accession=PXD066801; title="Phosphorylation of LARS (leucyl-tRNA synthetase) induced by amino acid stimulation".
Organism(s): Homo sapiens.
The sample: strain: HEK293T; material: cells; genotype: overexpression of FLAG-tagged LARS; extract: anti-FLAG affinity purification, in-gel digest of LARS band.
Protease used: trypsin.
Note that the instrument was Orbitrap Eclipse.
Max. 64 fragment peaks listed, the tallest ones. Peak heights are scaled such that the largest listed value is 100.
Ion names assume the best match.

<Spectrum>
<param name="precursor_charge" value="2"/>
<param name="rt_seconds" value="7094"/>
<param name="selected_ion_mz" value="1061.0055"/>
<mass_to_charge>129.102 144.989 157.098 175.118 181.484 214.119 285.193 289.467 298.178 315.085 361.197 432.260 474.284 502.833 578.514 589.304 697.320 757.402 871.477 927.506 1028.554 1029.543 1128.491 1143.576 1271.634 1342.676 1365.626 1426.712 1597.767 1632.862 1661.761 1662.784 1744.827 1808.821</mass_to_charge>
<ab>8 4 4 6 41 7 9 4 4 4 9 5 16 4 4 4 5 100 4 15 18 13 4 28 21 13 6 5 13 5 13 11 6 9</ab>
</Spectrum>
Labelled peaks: y1 +R at 175.118 | y2 +W at 361.197 | y3 +I at 474.284 | y4 +D at 589.304 | y6 +PA at 757.402 | y8 +GI at 927.506 | y9 +T at 1028.554 | y10 +D at 1143.576 | y11 +Q at 1271.634 | y12 +A at 1342.676 | y15 +GDM(+15.99) at 1661.761 | y16 +F at 1808.821 | b2 +GV at 157.098 | b3 +G at 214.119 | y15-CH4SO at 1597.767 | y16-CH4SO at 1744.827 | a2 at 129.102
Rank 1: GVGVFGDM(+15.99)AQDTGIPADIWR
ID confidence: confident, 99%
Modifications: oxidation on M8 | Elemental formula: C93H141N25O30S | Precursor error: -1.5 ppm | Bond coverage: 14 of 19 | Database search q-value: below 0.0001 | Protein match: Methionine--tRNA ligase, cytoplasmic (MARS1, P56192) | Protein positions: 599-618 | Taxon: Homo sapiens